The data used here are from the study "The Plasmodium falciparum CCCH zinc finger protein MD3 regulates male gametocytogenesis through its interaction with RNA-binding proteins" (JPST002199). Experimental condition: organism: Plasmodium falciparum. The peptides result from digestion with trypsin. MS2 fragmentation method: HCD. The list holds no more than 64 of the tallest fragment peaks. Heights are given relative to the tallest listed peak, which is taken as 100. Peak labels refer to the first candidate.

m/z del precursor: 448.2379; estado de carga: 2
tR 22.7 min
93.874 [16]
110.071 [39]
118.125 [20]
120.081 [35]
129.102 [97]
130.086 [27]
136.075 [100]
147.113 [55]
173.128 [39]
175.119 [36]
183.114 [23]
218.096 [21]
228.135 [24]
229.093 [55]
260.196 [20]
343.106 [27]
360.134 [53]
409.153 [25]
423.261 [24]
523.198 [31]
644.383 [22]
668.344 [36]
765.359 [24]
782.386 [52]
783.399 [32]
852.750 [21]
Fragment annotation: 147.113: y1 +K; 260.196: y2 +I; 423.261: y3 +Y; 668.344: y5 +NM; 782.386: y6 +N; 228.135: b2 +IN; 129.102: y1-H2O; 130.086: y1-NH3; 765.359: y6-NH3; 360.134: NNM internal; 409.153: NMY internal; 523.198: NNMY internal; 136.075: immonium Y
Best candidate: INNMYIK (confidence 98%)
Modified residues: none | Formula: C40H66N10O11S | Precursor mass error: -2.3 ppm | Explained intensity: 60% | Backbone bonds with an ion: 5 of 6 | Observed mass: 894.461 Da | Stretches of unproven order: N3-M4